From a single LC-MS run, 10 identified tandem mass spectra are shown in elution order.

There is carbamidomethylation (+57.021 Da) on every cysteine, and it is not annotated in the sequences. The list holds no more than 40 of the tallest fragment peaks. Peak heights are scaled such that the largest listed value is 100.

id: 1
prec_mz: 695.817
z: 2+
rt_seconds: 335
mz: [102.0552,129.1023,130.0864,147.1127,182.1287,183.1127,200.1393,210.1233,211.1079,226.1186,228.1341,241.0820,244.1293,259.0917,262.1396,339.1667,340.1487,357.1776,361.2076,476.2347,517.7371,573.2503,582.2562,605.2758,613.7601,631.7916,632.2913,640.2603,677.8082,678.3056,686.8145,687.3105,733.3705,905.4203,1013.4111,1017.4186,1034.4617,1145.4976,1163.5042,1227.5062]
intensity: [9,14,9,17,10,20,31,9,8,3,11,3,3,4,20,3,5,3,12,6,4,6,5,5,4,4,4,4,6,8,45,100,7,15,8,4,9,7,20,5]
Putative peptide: QVEEGDKEDVDK (prob. 99%)
Modified residues: none | Chemical formula: C56H91N15O26 | Bonds covered: 10 of 11 | Taxon: Homo sapiens
Annotation:
ion	m/z
imm(E)	102.0552
y1-H2O	129.1023
y1-NH3	130.0864
y1	147.1127
a2	200.1393
b2-H2O	210.1233
b2-NH3	211.1079
b2	228.1341
EE-H2O internal	241.0820
y2-H2O	244.1293
EE internal	259.0917
y2	262.1396
b3-H2O	339.1667
b3-NH3	340.1487
b3	357.1776
y3	361.2076
y4	476.2347
y9²⁺	517.7371
y10-H2O²⁺	573.2503
y10²⁺	582.2562
y5	605.2758
b11-H2O²⁺	613.7601
y11²⁺	631.7916
y11²⁺ M+1	632.2913
b6-H2O	640.2603
precursor-H2O²⁺	686.8145
precursor-NH3²⁺	687.3105
y6	733.3705
y8	905.4203
b9-NH3	1013.4111
y9	1034.4617
y10-H2O	1145.4976
y10	1163.5042
b11-NH3	1227.5062

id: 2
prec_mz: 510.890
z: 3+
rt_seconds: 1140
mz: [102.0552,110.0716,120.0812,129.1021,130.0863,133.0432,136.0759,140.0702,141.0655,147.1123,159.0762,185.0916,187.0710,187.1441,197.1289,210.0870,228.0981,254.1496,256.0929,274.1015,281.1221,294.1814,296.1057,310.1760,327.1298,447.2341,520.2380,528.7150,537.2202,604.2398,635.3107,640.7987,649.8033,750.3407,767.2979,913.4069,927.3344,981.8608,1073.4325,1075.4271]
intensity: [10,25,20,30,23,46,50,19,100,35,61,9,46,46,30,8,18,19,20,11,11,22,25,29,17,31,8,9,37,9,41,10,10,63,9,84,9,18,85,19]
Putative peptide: ADGTICYDSTHYK (prob. 99%)
Modified residues: only the fixed ones | Chemical formula: C65H95N17O24S | Bonds covered: 8 of 12 | Taxon: Homo sapiens
Annotation:
ion	m/z
imm(H)	110.0716
y1-H2O	129.1021
y1-NH3	130.0863
imm(C(cam))	133.0432
imm(Y)	136.0759
y1	147.1123
a2	159.0762
b2	187.0710
DGT-H2O internal	256.0929
DGT internal	274.1015
y2	310.1760
b4-H2O	327.1298
y3	447.2341
y8²⁺	537.2202
y5	635.3107
y6	750.3407
y7	913.4069
y8	1073.4325

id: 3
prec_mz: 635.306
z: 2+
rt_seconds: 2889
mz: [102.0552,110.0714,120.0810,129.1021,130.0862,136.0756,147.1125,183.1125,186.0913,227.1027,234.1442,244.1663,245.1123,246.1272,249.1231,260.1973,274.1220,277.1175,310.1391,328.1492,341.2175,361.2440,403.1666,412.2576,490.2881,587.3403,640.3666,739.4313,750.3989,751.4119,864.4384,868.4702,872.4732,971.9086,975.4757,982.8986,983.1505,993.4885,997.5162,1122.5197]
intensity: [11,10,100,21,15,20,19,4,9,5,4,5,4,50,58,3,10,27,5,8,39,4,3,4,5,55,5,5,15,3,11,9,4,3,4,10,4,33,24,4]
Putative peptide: FEENYPETLK (prob. 99%)
Modified residues: none | Chemical formula: C58H84N12O20 | Bonds covered: 9 of 9 | Taxon: Homo sapiens
Annotation:
ion	m/z
imm(E)	102.0552
imm(F)	120.0810
y1-H2O	129.1021
y1-NH3	130.0862
imm(Y)	136.0756
y1	147.1125
PE internal	227.1027
a2	249.1231
y2	260.1973
b2	277.1175
PET-H2O internal	310.1391
PET internal	328.1492
y3	361.2440
y4	490.2881
y5	587.3403
y6	750.3989
y7	864.4384
y8-H2O	975.4757
y8	993.4885
y9	1122.5197

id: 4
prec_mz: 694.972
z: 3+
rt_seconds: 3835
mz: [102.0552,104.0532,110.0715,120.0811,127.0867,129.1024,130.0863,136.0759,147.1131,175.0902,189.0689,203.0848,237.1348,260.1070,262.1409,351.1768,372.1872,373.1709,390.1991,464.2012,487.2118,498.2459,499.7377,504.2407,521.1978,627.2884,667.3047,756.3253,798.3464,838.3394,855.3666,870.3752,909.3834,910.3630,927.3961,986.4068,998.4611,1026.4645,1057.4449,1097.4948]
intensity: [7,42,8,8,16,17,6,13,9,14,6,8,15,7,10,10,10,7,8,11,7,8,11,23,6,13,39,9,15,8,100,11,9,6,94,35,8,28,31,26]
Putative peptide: VHNFEEGGGVAMGMYNQDK (prob. 99%)
Modified residues: none | Chemical formula: C88H131N25O30S2 | Bonds covered: 16 of 18 | Taxon: Homo sapiens
Annotation:
ion	m/z
imm(E)	102.0552
imm(M)	104.0532
imm(H)	110.0715
imm(F)	120.0811
y1-H2O	129.1024
y1-NH3	130.0863
imm(Y)	136.0759
y1	147.1131
AM-CO internal	175.0902
MG internal	189.0689
AM internal	203.0848
b2	237.1348
AMG internal	260.1070
y2	262.1409
b3	351.1768
y3-H2O	372.1872
y3-NH3	373.1709
y3	390.1991
b9²⁺	464.2012
y4-NH3	487.2118
b4	498.2459
y4	504.2407
YNQD internal	521.1978
b5	627.2884
y5	667.3047
b6	756.3253
y6	798.3464
y7-NH3	838.3394
y7	855.3666
b8	870.3752
b9-H2O	909.3834
b9-NH3	910.3630
b9	927.3961
y8	986.4068
b10	1026.4645
y9	1057.4449
b11	1097.4948

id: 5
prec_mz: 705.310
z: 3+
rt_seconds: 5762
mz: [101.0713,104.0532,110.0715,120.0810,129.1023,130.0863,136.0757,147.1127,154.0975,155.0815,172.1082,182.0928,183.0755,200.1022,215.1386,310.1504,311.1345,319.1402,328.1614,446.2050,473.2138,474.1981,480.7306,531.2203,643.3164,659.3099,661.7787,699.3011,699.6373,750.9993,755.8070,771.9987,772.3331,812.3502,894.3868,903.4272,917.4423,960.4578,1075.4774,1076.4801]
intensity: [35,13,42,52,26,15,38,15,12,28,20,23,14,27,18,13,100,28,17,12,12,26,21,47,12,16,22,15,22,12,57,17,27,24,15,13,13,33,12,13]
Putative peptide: QAQYLGMSCDGPFKPDHY (prob. 99%)
Modified residues: only the fixed ones | Chemical formula: C93H132N24O29S2 | Bonds covered: 11 of 17 | Taxon: Homo sapiens
Annotation:
ion	m/z
a1	101.0713
imm(M)	104.0532
imm(H)	110.0715
imm(F)	120.0810
imm(Y)	136.0757
GP internal	155.0815
a2	172.1082
b2-H2O	182.0928
b2-NH3	183.0755
b2	200.1022
b3-H2O	310.1504
b3-NH3	311.1345
y2	319.1402
b3	328.1614
b4-H2O	473.2138
b4-NH3	474.1981
y8²⁺	480.7306
y4	531.2203
b6-H2O	643.3164
y5	659.3099
y11²⁺	661.7787
precursor-H2O³⁺	699.3011
precursor-NH3³⁺	699.6373
y13²⁺	755.8070
y14²⁺	812.3502
y7	903.4272
y8	960.4578
y9	1075.4774
y9 M+1	1076.4801

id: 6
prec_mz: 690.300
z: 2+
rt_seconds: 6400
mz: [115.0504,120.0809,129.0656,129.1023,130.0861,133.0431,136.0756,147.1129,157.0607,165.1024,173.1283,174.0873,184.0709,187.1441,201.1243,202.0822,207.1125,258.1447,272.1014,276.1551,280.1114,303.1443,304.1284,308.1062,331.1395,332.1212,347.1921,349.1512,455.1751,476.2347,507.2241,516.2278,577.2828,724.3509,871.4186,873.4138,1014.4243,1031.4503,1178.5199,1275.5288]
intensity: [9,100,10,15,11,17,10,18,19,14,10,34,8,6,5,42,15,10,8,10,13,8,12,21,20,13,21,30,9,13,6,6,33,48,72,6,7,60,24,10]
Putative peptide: NSFCFFTEAEK (prob. 99%)
Modified residues: only the fixed ones | Chemical formula: C62H86N14O20S | Bonds covered: 9 of 10 | Taxon: Homo sapiens
Annotation:
ion	m/z
imm(F)	120.0809
y1-H2O	129.1023
y1-NH3	130.0861
imm(C(cam))	133.0431
y1	147.1129
a2	174.0873
b2-H2O	184.0709
b2	202.0822
y2-H2O	258.1447
y2	276.1551
FC-CO internal	280.1114
FC internal	308.1062
b3-H2O	331.1395
b3-NH3	332.1212
y3	347.1921
b3	349.1512
FCF internal	455.1751
y4	476.2347
y8-H2O²⁺	507.2241
y8²⁺	516.2278
y5	577.2828
y6	724.3509
y7	871.4186
y8-NH3	1014.4243
y8	1031.4503
y9	1178.5199

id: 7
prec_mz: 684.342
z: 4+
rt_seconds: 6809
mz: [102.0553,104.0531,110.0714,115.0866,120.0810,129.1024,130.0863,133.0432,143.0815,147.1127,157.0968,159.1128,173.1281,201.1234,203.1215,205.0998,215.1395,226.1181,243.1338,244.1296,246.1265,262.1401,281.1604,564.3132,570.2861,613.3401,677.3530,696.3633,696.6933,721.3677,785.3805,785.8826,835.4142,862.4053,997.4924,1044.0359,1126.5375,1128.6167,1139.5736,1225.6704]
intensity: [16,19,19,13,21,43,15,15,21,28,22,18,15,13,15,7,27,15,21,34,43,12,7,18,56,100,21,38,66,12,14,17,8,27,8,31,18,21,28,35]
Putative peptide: AATMCIGPEGDLHGVPPGECAVRLVK (prob. 90%)
Modified residues: only the fixed ones | Chemical formula: C116H192N34O36S3 | Bonds covered: 7 of 25 | Taxon: Homo sapiens
Annotation:
ion	m/z
imm(E)	102.0553
imm(M)	104.0531
imm(H)	110.0714
a2	115.0866
y1-H2O	129.1024
y1-NH3	130.0863
imm(C(cam))	133.0432
b2	143.0815
y1	147.1127
GV internal	157.0968
b3-H2O	226.1181
b3	244.1296
y11²⁺	613.3401
y19³⁺	677.3530
y20³⁺	696.3633
y20³⁺ M+1	696.6933
y20²⁺	1044.0359
y10	1128.6167
y11	1225.6704

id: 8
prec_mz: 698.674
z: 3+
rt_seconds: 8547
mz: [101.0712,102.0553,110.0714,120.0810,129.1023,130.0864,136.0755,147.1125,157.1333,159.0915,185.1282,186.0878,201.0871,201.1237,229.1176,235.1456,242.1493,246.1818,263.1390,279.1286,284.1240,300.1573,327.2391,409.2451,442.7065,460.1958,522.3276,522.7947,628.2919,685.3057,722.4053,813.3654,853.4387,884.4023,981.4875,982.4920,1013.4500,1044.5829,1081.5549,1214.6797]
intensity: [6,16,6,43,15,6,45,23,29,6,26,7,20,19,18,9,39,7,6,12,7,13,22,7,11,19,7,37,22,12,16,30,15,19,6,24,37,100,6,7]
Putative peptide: [Acetyl]-TRCPAGQAEVEMAELYVK (prob. 99%)
Modified residues: acetylation on the N-terminus | Chemical formula: C89H144N24O30S2 | Bonds covered: 14 of 17
Annotation:
ion	m/z
imm(Q)	101.0712
imm(E)	102.0553
y1-H2O	129.1023
y1-NH3	130.0864
imm(Y)	136.0755
y1	147.1125
GQ internal	186.0878
AE internal	201.0871
EV-CO internal	201.1237
EV internal	229.1176
YV-CO internal	235.1456
y2	246.1818
YV internal	263.1390
b4²⁺	279.1286
AEV internal	300.1573
y3	409.2451
b8²⁺	442.7065
b3	460.1958
y4	522.3276
b5	628.2919
b6	685.3057
y6	722.4053
b7	813.3654
y7	853.4387
b8	884.4023
y8	982.4920
b9	1013.4500
y9	1081.5549

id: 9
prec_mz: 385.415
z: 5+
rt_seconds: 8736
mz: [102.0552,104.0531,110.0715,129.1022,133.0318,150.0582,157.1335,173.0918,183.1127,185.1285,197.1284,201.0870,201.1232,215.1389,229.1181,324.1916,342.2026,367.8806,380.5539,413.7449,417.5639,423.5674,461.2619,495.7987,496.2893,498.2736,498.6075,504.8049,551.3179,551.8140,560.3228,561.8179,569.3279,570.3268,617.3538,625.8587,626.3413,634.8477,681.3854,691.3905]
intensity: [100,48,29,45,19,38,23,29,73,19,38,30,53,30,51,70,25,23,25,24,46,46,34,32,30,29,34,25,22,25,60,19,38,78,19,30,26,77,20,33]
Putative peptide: EVLAELEALERRVHKM (prob. 90%)
Modified residues: none | Chemical formula: C83H143N25O25S | Bonds covered: 7 of 15 | Taxon: Homo sapiens
Annotation:
ion	m/z
a1	102.0552
imm(M)	104.0531
imm(H)	110.0715
y1	150.0582
LA-CO internal	157.1335
AE-CO internal	173.0918
LA internal	185.1285
AE internal	201.0870
a2	201.1232
b2	229.1181
b3-H2O	324.1916
b3	342.2026
y9³⁺	380.5539
y6²⁺	413.7449
y10³⁺	423.5674
y11³⁺	461.2619
y9-NH3²⁺	561.8179
y9²⁺	570.3268
y10²⁺	634.8477
y11²⁺	691.3905

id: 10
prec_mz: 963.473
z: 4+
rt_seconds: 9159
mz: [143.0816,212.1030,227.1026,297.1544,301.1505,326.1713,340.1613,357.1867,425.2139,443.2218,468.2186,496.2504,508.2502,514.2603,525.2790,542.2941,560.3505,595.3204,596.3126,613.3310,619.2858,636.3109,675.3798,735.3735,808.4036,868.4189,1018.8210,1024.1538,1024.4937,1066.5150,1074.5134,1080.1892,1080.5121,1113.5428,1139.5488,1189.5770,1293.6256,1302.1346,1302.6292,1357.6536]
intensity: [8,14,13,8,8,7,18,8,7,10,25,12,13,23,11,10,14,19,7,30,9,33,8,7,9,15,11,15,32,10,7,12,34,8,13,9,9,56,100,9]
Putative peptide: AAATQAVPAPNQQPEVFCNQIFINNEWHDAVSRK (prob. 90%)
Modified residues: only the fixed ones | Chemical formula: C169H256N50O52S | Bonds covered: 10 of 33 | Taxon: Homo sapiens
Annotation:
ion	m/z
b2	143.0816
PN internal	212.1030
PE internal	227.1026
b4-H2O	297.1544
ATQ internal	301.1505
PEV internal	326.1713
PNQ internal	340.1613
b5-H2O	425.2139
b5	443.2218
PNQQ internal	468.2186
b6-H2O	496.2504
PAPNQ internal	508.2502
b6	514.2603
y5	560.3505
b7-H2O	595.3204
b7-NH3	596.3126
b7	613.3310
PAPNQQ internal	636.3109
y6	675.3798
y13²⁺	808.4036
y21³⁺	868.4189
y25³⁺	1024.1538
y25³⁺ M+1	1024.4937
y27³⁺	1080.1892
y18²⁺	1139.5488
y21-NH3²⁺	1293.6256
y21²⁺	1302.1346
y21²⁺ M+1	1302.6292
y22-NH3²⁺	1357.6536

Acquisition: Sample: Homo sapiens. Sample details: method: Q Exactive, LC-MS/MS. Fragmentation method: HCD.